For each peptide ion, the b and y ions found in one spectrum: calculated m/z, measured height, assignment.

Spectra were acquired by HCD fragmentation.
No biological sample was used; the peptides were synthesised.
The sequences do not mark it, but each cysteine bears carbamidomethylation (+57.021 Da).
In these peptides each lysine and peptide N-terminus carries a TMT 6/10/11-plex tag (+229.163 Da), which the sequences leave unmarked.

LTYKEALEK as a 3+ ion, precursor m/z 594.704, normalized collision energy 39
343.254;0.85 [b1]  376.276;0.83 [y1]
444.302;0.36 [b2]  482.815;0.36 [b4++]
505.318;0.59 [y2]  547.337;0.88 [b5++]
582.855;0.77 [b6++]  588.374;0.37 [y6++]
607.365;0.17 [b3]  618.402;0.50 [y3]
639.397;0.40 [b7++]  669.905;0.37 [y7++]
689.440;0.60 [y4]  703.918;0.48 [b8++]
720.429;1.00 [y8++]  818.482;0.34 [y5]
1093.666;0.04 [b5]  1164.703;0.03 [b6]

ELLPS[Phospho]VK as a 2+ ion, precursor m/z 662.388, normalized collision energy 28
359.213;0.24 [b1]  376.276;0.37 [y1]
472.297;0.32 [b2]  475.344;0.29 [y2]
585.381;1.00 [b3]  739.395;0.11 [y4]
852.479;0.05 [y5]

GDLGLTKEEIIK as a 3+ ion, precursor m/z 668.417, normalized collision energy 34
287.192;0.13 [b1]  376.276;0.81 [y1]
402.219;1.00 [b2]  489.360;0.46 [y2]
515.303;0.21 [b3]  572.324;0.34 [b4]
602.444;0.30 [y3]  609.397;0.13 [y6++]
636.882;0.27 [b8++]  659.921;0.17 [y7++]
685.408;0.27 [b5]  701.403;0.75 [b9++]
716.463;0.09 [y8++]  731.486;0.29 [y4]
744.974;0.31 [y9++]  757.945;0.44 [b10++]
786.456;0.15 [b6]  801.516;0.50 [y10++]
814.487;0.28 [b11++]  859.029;0.04 [y11++]
860.529;0.25 [y5]  1272.756;0.05 [b8]
1318.835;0.05 [y7]  1514.883;0.04 [b10]

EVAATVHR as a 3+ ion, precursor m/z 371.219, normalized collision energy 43
156.593;0.07 [y2++]  175.119;0.49 [y1]
312.178;0.25 [y2]  359.213;1.00 [b1]
411.246;0.12 [y3]  458.281;0.59 [b2]
512.294;0.10 [y4]  529.318;0.33 [b3]
583.331;0.05 [y5]  600.355;0.09 [b4]

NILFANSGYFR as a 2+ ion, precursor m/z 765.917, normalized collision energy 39
175.119;0.45 [y1]  344.213;1.00 [b1]
457.297;0.50 [b2]  542.272;0.08 [y4]
570.381;0.48 [b3]  629.304;0.06 [y5]
717.450;0.33 [b4]  788.487;0.19 [b5]
814.384;0.16 [y7]  902.530;0.14 [b6]
961.453;0.26 [y8]  1046.583;0.14 [b8]
1074.537;0.35 [y9]  1187.621;0.16 [y10]
1356.715;0.10 [b10]

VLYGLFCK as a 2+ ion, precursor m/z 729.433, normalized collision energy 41
329.239;1.00 [b1]  376.276;0.29 [y1]
442.323;0.62 [b2]  536.306;0.41 [y2]
605.386;0.27 [b3]  662.407;0.42 [b4]
683.375;0.36 [y3]  775.492;0.24 [b5]
796.459;0.11 [y4]  853.480;0.36 [y5]
922.560;0.10 [b6]  1016.544;0.26 [y6]
1082.591;0.02 [b7]  1129.628;0.23 [y7]

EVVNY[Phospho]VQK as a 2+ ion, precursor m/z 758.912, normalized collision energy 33
359.213;1.00 [b1]  376.276;0.86 [y1]
458.281;0.75 [b2]  504.334;0.39 [y2]
557.350;0.51 [b3]  603.403;0.21 [y3]
671.393;0.16 [b4]  846.432;0.12 [y4]
914.422;0.23 [b5]  960.475;0.53 [y5]
1013.491;0.20 [b6]  1059.544;0.61 [y6]
1141.549;0.22 [b7]  1158.612;0.36 [y7]